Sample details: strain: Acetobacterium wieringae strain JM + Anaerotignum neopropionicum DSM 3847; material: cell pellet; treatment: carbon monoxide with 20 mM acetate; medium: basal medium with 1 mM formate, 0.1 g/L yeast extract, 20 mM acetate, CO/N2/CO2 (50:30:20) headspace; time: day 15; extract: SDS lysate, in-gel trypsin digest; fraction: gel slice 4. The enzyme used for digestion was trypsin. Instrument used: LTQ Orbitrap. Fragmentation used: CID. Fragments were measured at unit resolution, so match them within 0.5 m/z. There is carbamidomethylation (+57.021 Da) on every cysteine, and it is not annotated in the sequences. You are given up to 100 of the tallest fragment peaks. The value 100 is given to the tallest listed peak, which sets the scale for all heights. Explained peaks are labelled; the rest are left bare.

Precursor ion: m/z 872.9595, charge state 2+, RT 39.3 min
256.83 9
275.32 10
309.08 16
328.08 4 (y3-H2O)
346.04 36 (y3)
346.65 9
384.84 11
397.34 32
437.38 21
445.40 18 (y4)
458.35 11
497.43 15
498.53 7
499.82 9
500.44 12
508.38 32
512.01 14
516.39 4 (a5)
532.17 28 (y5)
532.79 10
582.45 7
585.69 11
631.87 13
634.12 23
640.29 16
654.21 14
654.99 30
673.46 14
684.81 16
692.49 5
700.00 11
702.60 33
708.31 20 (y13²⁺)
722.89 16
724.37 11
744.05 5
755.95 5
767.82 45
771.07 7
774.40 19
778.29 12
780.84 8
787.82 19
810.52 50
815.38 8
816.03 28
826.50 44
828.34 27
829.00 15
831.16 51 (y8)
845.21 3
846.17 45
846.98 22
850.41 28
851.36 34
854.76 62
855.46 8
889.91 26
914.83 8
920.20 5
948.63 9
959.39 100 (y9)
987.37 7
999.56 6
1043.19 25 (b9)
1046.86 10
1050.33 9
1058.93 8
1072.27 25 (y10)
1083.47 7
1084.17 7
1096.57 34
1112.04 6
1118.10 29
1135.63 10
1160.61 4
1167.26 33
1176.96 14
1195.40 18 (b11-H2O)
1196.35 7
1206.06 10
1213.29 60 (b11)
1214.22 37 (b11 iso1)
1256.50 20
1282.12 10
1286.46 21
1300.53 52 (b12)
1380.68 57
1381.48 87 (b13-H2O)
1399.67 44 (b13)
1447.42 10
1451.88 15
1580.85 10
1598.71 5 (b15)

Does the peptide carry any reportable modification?
No, nothing to report.

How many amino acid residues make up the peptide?
A total of 16 residues.

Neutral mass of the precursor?
That works out to 1743.904 Da: (m/z − 1.00728) × 2.

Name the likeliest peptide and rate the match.
  TIDVDELQEAVSVAQK, probability 0.99

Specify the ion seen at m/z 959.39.
That peak, m/z 959.39, is y9: the last 9 residues (QEAVSVAQK), charge 1+.

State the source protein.
Aspartokinase (LNN31_01455, A0ABY6HF21, Acetobacterium wieringae), residues 308 to 323; it is shared, with other genes numbering 2.